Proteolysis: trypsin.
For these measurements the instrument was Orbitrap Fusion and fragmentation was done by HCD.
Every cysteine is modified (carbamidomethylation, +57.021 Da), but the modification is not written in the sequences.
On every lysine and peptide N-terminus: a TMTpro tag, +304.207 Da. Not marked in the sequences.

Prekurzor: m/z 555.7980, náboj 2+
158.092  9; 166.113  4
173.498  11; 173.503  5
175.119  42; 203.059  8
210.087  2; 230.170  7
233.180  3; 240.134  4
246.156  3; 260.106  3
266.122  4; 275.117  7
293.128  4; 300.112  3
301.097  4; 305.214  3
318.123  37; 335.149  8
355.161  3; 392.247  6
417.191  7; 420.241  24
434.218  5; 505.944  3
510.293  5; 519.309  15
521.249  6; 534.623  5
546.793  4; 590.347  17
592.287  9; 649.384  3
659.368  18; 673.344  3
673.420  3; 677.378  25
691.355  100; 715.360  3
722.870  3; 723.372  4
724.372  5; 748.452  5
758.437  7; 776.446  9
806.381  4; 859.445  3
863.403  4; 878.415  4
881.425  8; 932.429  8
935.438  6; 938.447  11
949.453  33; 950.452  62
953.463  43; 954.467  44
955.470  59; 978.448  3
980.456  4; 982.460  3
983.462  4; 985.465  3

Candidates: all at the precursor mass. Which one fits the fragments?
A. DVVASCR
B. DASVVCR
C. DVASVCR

C, i.e. DVASVCR. Matched b and y ions stand at 7 for A, 7 for B and 11 for C.

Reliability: confident, 99%
Matched peaks: 175.119 is y1, 335.149 is y2, 434.218 is y3, 521.249 is y4, 592.287 is y5, 691.355 is y6, 420.241 is b1, 519.309 is b2, 590.347 is b3, 677.378 is b4, 776.446 is b5, 158.092 is y1-NH3, 318.123 is y2-NH3, 417.191 is y3-NH3, 673.344 is y6-H2O, 659.368 is b4-H2O, 758.437 is b5-H2O, 392.247 is a1, 649.384 is a4, 748.452 is a5, 546.793 is p-H2O²⁺, 260.106 is internal-VC, 305.214 is tag ion